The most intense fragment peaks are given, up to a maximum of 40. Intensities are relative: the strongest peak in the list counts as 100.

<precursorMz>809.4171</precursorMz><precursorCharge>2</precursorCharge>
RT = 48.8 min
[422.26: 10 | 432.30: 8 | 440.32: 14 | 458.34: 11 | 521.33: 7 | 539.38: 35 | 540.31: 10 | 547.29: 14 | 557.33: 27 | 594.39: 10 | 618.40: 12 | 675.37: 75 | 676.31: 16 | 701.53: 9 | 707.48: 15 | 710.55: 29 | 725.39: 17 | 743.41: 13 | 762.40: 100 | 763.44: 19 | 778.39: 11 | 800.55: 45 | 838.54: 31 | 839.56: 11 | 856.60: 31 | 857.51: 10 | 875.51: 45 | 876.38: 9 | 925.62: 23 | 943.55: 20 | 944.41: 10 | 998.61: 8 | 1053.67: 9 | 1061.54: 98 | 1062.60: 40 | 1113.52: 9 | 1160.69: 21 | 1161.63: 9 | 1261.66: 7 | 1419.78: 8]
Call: VVTGTVWISGADEAGR
Estimated probability: 0.99
Modifications: none
Theoretical neutral mass: 1616.8158 Da
Explained intensity: 91%
Cleavages seen: 10 of 15
Protein match: Proline--tRNA ligase (proS, U1F940)
Location: 369-384
Measured neutral mass: 1616.820 Da
Order taken from the database: T3-G4, E13-R16
Identified fragments: 432.30 y4, 440.32 b5-H2O, 458.34 b5, 539.38 b6-H2O, 540.31 b6-H2O+i, 547.29 y5, 557.33 b6, 618.40 y6, 675.37 y7, 676.31 y7+i, 701.53 y14-H2O^2, 710.55 y14^2, 725.39 b7-H2O, 743.41 b7, 762.40 y8, 763.44 y8+i, 800.55 precursor-H2O^2, 838.54 b8-H2O, 839.56 b8-H2O+i, 856.60 b8, 875.51 y9, 876.38 y9+i, 925.62 b9-H2O, 943.55 b9, 944.41 b9+i, 1053.67 b11-H2O, 1061.54 y10, 1062.60 y10+i, 1160.69 y11, 1161.63 y11+i, 1261.66 y12, 1419.78 y14

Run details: Species: Cutibacterium granulosum DSM 20700. The proteins underwent trypsin digestion. The instrument was Orbitrap Fusion Lumos, and the fragmentation method was CID. Fragment m/z values are accurate only to about 0.5.